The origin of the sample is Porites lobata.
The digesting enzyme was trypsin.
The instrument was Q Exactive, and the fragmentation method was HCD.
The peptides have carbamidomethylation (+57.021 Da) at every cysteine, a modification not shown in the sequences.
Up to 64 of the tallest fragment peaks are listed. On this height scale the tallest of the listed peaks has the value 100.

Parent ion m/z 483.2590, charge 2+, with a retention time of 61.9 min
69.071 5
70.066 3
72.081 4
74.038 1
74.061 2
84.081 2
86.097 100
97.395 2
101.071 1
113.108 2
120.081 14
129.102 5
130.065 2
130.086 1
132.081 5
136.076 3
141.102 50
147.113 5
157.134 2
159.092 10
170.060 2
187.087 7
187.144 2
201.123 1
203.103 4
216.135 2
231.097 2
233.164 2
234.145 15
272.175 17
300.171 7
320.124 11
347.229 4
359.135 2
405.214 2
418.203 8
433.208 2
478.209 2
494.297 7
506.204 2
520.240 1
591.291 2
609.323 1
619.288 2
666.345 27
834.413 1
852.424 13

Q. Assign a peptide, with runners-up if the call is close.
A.
1) IWGDFISK | 0.99

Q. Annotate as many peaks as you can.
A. 86.097 Imm-L/I, 666.345 y6, 272.175 a2, 234.145 y2, 120.081 Imm-F, 852.424 y7, 320.124 int. GDF, 159.092 Imm-W, 418.203 y7-NH3++, 494.297 y4, 300.171 b2, 129.102 y1-H2O, 147.113 y1, 347.229 y3, 216.135 y2-H2O, 359.135 int. WGD, 433.208 int. GDFI, 591.291 a5, 84.081 Imm-K-NH3, 506.204 int. WGDF, 619.288 b5, 130.086 y1-NH3, 609.323 y5, 201.123 int. IS, 834.413 y7-H2O

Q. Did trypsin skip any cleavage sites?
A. No.

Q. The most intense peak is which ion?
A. You are looking at Imm-L/I at m/z 86.097, which corresponds to the immonium ion of leucine or isoleucine.

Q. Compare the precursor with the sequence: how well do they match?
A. Calculated m/z: 483.2582; error: +1.7 ppm.